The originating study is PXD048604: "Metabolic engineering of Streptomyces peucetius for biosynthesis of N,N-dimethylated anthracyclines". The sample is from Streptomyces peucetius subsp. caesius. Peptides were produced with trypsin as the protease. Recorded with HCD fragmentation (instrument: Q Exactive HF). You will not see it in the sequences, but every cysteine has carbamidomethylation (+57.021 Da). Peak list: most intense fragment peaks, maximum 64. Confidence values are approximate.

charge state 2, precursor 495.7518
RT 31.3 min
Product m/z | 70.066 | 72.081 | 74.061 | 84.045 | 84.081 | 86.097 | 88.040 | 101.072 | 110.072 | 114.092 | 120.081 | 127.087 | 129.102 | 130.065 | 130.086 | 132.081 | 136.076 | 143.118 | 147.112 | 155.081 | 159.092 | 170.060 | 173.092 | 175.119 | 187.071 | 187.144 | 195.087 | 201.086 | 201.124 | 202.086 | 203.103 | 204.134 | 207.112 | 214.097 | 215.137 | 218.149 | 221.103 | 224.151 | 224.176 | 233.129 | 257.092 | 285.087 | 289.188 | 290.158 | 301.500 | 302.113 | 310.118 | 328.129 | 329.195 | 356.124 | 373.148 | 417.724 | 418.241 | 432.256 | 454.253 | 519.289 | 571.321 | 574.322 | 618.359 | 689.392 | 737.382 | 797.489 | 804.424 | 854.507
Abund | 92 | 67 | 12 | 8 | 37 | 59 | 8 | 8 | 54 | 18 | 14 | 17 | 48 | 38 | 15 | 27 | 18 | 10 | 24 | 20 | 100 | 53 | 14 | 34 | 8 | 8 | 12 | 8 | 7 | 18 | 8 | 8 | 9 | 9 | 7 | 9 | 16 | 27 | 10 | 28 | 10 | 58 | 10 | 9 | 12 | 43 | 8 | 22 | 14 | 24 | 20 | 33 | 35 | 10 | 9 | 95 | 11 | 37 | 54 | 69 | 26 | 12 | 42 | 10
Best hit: WDAVTGSVR (90%)
Modified residues: none
Molecular formula: C43H67N13O14
Mass error: -4.0 ppm
Explained intensity: 35%
Cleavages seen: 6 of 8
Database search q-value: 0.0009
From protein: Trehalose 6-phosphate phosphatase (otsB, A0ABY6I7T5)
Location: 112-120
Precursor neutral mass: 989.489 Da
Order taken from the database: G6-V8
Peak assignments: 175.12 y1; 418.24 y4; 519.29 y5; 618.36 y6; 689.39 y7; 804.42 y8; 302.11 b2; 373.15 b3; 72.08 imm V; 74.06 imm T; 88.04 imm D; 159.09 imm W
Likely co-fragmented peptide: HGLILEPGR, 2+, precursor 496.29. Ions: 195.09 b2; 329.20 y3; 571.32 y5; 797.49 y7; 854.51 y8